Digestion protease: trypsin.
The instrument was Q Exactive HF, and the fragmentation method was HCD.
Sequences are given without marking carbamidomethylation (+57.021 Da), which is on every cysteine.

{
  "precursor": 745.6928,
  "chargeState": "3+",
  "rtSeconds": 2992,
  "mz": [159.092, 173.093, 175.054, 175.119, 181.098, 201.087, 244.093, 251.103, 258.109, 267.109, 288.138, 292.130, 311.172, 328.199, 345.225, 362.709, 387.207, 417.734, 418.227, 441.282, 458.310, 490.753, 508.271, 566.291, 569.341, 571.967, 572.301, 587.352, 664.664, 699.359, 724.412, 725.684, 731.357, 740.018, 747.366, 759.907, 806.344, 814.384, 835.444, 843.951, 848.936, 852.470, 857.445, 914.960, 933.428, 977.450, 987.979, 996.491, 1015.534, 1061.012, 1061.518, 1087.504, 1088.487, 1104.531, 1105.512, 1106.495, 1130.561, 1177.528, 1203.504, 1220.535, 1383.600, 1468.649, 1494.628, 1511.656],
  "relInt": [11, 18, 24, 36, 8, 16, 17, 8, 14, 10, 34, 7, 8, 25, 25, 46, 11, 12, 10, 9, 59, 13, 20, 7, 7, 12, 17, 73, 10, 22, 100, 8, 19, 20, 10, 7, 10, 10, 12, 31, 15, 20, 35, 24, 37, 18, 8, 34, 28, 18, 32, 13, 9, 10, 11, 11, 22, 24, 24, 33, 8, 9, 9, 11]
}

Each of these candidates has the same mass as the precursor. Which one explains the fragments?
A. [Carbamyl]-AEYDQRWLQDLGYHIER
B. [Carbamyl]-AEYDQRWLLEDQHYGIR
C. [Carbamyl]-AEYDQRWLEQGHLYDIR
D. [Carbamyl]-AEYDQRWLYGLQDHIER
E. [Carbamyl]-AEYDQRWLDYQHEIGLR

Result: E, [Carbamyl]-AEYDQRWLDYQHEIGLR. b and y ions matched to peaks: 9 for A, 11 for B, 10 for C, 9 for D and 20 for E.

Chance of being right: 85%
Fragment matches:
* 159.09 = imm. W
* 175.12 = y1
* 244.09 = b2
* 267.11 = int(HE)
* 292.13 = int(YQ)
* 328.20 = y3-NH3
* 345.23 = y3
* 362.71 = y6^2
* 417.73 = y7-H2O^2
* 418.23 = y7-NH3^2
* 441.28 = y4-NH3
* 458.31 = y4
* 508.27 = y8^2
* 569.34 = y5-H2O
* 587.35 = y5
* 664.66 = y15^3
* 724.41 = y6
* 740.02 = precursor-NH3^3
* 806.34 = b6
* 835.44 = y7-NH3
* 848.94 = y13-NH3^2
* 852.47 = y7
* 857.45 = y13^2
* 914.96 = y14^2
* 987.98 = y15-NH3^2
* 996.49 = y15^2
* 1015.53 = y8
* 1061.01 = y16^2
* 1061.52 = y16^2 isotope
* 1087.50 = b8-H2O
* 1088.49 = b8-NH3
* 1105.51 = b8
* 1130.56 = y9
* 1203.50 = b9-NH3
* 1220.54 = b9
* 1383.60 = b10
* 1494.63 = b11-NH3
* 1511.66 = b11